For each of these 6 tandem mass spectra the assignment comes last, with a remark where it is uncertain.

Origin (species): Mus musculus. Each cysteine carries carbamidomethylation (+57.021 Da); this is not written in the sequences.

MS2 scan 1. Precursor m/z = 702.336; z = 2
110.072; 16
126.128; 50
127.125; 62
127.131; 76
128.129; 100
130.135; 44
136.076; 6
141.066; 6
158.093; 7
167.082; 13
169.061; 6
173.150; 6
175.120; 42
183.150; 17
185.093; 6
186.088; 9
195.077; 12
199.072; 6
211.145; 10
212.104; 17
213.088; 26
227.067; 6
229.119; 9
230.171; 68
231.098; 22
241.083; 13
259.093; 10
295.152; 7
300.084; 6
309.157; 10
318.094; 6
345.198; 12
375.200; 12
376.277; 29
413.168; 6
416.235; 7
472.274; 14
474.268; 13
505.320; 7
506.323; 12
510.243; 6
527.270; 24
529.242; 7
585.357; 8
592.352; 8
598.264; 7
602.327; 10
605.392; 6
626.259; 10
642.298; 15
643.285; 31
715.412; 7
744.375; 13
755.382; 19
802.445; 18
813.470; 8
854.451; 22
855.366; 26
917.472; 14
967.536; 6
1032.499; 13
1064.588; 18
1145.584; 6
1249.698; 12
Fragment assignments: y1 at 175.120, y3 at 375.200, y4 at 474.268, y5 at 602.327, y6 at 715.412, y7 at 802.445, y8 at 917.472, y9 at 1032.499, y10 at 1145.584, b2 at 259.093, y1-NH3 at 158.093, b2-H2O at 241.083, a2 at 231.098
Best match: Q(+0.98)ELN(+0.98)DSLQVAER (0.99)
Matched intensity: 17%
Protein match: Clusterin (Clu, Q06890)
Taxon: Mus musculus

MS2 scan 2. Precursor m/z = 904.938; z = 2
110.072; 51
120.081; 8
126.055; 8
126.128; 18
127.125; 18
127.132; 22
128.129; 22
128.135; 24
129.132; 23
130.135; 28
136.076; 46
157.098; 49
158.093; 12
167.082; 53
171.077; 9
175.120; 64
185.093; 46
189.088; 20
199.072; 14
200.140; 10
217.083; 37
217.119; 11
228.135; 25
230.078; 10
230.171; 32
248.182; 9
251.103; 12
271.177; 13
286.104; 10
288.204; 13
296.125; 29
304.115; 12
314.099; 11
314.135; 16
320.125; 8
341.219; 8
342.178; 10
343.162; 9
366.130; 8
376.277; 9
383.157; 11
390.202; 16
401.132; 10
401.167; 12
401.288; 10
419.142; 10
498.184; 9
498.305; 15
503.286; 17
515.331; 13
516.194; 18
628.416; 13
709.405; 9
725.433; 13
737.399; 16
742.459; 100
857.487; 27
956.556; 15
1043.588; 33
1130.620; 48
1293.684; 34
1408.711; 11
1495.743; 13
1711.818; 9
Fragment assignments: y1 at 175.120, y2 at 288.204, y3 at 401.288, y4 at 515.331, y5 at 628.416, y6 at 742.459, y7 at 857.487, y8 at 956.556, y9 at 1043.588, y10 at 1130.620, y11 at 1293.684, y12 at 1408.711, y13 at 1495.743, y15 at 1711.818, b2 at 185.093, b3 at 314.135, b4 at 401.167, b5 at 516.194, y1-NH3 at 158.093, y2-NH3 at 271.177, y4-NH3 at 498.305, y6-NH3 at 725.433, b2-H2O at 167.082, b3-H2O at 296.125, b4-H2O at 383.157, b5-H2O at 498.184, a2 at 157.098, internal-SE-CO at 189.088, internal-SE-H2O at 199.072, internal-NL-CO at 200.140, internal-SE at 217.083, internal-NL at 228.135, internal-DN at 230.078, internal-YS at 251.103, internal-SES-H2O at 286.104, internal-SES at 304.115, internal-LNL at 341.219, internal-NLN at 342.178, internal-DNL at 343.162, internal-SN(+0.98)Y at 366.130, internal-SESN(+0.98) at 419.142, imm(Y) at 136.076
Best match: PSESN(+0.98)YSSVDNLNLLR (0.99)
Matched intensity: 71%
Protein match: Secretogranin-3 (Scg3, P47867)
Taxon: Mus musculus

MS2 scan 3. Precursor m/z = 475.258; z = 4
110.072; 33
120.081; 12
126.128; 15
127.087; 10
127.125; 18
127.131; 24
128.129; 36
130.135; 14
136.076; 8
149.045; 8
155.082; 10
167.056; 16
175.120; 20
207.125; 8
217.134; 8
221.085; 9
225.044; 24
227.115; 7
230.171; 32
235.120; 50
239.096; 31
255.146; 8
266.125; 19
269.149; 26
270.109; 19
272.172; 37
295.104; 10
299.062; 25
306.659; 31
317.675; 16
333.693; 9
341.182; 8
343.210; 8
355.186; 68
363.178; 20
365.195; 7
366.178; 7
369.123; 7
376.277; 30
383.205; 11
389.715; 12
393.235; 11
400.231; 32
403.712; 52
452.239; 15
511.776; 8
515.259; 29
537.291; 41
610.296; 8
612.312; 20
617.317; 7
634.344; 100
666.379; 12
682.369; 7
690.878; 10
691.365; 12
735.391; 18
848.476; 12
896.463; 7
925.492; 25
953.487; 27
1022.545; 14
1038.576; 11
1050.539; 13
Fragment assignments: y1 at 175.120, y2 at 272.172, y3 at 400.231, y4 at 537.291, y4^2 at 269.149, y5 at 634.344, y5^2 at 317.675, y6 at 735.391, y7 at 848.476, b2 at 155.082, b3 at 270.109, b6 at 612.312, b6^2 at 306.659, b7^2 at 355.186, b8^2 at 403.712, b9^2 at 452.239, b10 at 1050.539, y2-NH3 at 255.146, y3-NH3 at 383.205, y5-NH3 at 617.317, a2 at 127.087, a10 at 1022.545, internal-PH-CO at 207.125, internal-PH at 235.120, internal-HQ at 266.125, internal-VSR at 343.210, internal-PHQ at 363.178, imm(H) at 110.072, imm(F) at 120.081
Best match: PGN(+0.98)VSRPPPFLTPHQPR (0.99)
Matched intensity: 58%
Protein match: Lipase maturation factor 2 (Lmf2, Q8C3X8)
Taxon: Mus musculus

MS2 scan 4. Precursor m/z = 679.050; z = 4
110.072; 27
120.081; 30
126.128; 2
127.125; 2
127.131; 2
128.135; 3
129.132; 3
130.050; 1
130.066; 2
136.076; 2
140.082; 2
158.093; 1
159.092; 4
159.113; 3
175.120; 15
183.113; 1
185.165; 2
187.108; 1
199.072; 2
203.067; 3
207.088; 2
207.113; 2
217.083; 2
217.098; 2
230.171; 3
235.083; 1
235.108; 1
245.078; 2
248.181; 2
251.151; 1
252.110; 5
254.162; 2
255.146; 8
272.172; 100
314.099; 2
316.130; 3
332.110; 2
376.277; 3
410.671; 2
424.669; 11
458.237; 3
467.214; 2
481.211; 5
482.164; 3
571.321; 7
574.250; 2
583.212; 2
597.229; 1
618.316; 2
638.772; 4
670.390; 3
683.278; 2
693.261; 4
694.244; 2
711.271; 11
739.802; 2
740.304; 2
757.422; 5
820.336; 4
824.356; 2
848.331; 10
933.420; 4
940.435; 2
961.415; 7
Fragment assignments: y1 at 175.120, y2 at 272.172, y4 at 458.237, y5 at 571.321, y6 at 670.390, y7 at 757.422, b2 at 252.110, b4 at 482.164, b5 at 583.212, b6 at 711.271, b7 at 848.331, b7^2 at 424.669, b8 at 961.415, b8^2 at 481.211, b9^2 at 574.250, b10^2 at 638.772, b12^2 at 739.802, y1-NH3 at 158.093, y2-H2O at 254.162, y2-NH3 at 255.146, b2-NH3 at 235.083, b6-H2O at 693.261, b6-NH3 at 694.244, a6 at 683.278, a7 at 820.336, a8 at 933.420, internal-SV-CO at 159.113, internal-SV at 187.108, internal-DT-H2O at 199.072, internal-SD at 203.067, internal-FS-CO at 207.113, internal-DT at 217.083, internal-FS-H2O at 217.098, internal-FS at 235.108, internal-N(+0.98)E at 245.078, internal-HI at 251.151, internal-N(+0.98)DT-H2O at 314.099, internal-WE at 316.130, internal-N(+0.98)DT at 332.110, imm(H) at 110.072, imm(F) at 120.081, imm(W) at 159.092, b12^2 iso1 at 740.304
Best match: HNN(+0.98)DTQHIWESDSN(+0.98)EFSVIADPR (0.90)
Matched intensity: 88%
Protein match: Endoplasmin (Hsp90b1, P08113)
Taxon: Mus musculus

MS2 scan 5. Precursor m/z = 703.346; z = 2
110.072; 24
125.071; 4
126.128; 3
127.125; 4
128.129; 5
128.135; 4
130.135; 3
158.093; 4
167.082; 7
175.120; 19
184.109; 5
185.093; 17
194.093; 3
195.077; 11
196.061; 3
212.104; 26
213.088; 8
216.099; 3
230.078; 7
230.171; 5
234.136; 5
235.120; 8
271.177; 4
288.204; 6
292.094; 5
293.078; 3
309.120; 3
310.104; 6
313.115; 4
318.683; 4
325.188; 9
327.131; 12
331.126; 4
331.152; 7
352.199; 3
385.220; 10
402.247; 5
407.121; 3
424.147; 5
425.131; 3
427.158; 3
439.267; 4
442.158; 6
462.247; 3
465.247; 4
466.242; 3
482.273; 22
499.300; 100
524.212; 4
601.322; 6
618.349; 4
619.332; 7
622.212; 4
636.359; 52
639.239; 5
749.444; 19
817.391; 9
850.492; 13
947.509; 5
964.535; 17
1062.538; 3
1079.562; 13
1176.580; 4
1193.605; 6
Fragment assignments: y1 at 175.120, y2 at 288.204, y3 at 402.247, y4 at 499.300, y5 at 636.359, y6 at 749.444, y7 at 850.492, y8 at 964.535, y9 at 1079.562, y10 at 1193.605, b2 at 213.088, b3 at 327.131, b4 at 442.158, y1-NH3 at 158.093, y2-NH3 at 271.177, y3-NH3 at 385.220, y4-NH3 at 482.273, y5-NH3 at 619.332, y8-NH3 at 947.509, y9-NH3 at 1062.538, y10-NH3 at 1176.580, b2-H2O at 195.077, b2-NH3 at 196.061, b3-H2O at 309.120, b3-NH3 at 310.104, b4-H2O at 424.147, b4-NH3 at 425.131, b6-H2O at 639.239, a2 at 185.093, internal-PN-CO at 184.109, internal-PN at 212.104, internal-NT at 216.099, internal-NN(+0.98) at 230.078, internal-HP at 235.120, internal-N(+0.98)NT-H2O at 313.115, internal-PNL at 325.188, internal-N(+0.98)NT at 331.126, internal-TIH at 352.199, internal-IHPN at 462.247, internal-NTIH at 466.242, imm(H) at 110.072
Best match: N(+0.98)PNN(+0.98)NTIHPNLR (0.80); NPN(+0.98)N(+0.98)NTIHPNLR (0.15)
The fragments leave the site open.
Protein match: Aminopeptidase N (Anpep, P97449)
Taxon: Mus musculus

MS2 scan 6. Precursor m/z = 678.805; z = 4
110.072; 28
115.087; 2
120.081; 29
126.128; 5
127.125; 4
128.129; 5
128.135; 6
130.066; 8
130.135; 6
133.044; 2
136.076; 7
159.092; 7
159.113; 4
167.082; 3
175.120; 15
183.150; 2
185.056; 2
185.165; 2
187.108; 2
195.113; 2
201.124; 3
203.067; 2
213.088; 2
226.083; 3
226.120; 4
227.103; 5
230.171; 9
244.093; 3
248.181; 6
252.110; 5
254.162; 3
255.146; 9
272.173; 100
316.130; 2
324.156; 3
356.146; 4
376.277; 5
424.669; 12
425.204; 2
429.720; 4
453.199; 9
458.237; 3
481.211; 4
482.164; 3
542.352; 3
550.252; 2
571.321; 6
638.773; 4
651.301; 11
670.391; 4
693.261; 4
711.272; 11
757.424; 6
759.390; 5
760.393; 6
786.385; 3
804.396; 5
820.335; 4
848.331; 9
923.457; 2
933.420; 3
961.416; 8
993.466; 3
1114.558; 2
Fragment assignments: y1 at 175.120, y2 at 272.173, y4 at 458.237, y5 at 571.321, y6 at 670.391, y7 at 757.424, b2 at 252.110, b4 at 482.164, b6 at 711.272, b7 at 848.331, b7^2 at 424.669, b8 at 961.416, b8^2 at 481.211, b10^2 at 638.773, y2-H2O at 254.162, y2-NH3 at 255.146, b6-H2O at 693.261, a7 at 820.335, a8 at 933.420, internal-SV-CO at 159.113, internal-SD-H2O at 185.056, internal-SV at 187.108, internal-SD at 203.067, internal-DP at 213.088, internal-NE-H2O at 226.083, internal-NE at 244.093, internal-WE at 316.130, imm(H) at 110.072, imm(F) at 120.081, imm(W) at 159.092
Best match: HNN(+0.98)DTQHIWESDSNEFSVIADPR (0.85); HN(+0.98)NDTQHIWESDSNEFSVIADPR (0.05); HNNDTQ(+0.98)HIWESDSNEFSVIADPR (0.05)
The fragments leave the site open.
Matched intensity: 67%
Protein match: Endoplasmin (Hsp90b1, P08113)
Taxon: Mus musculus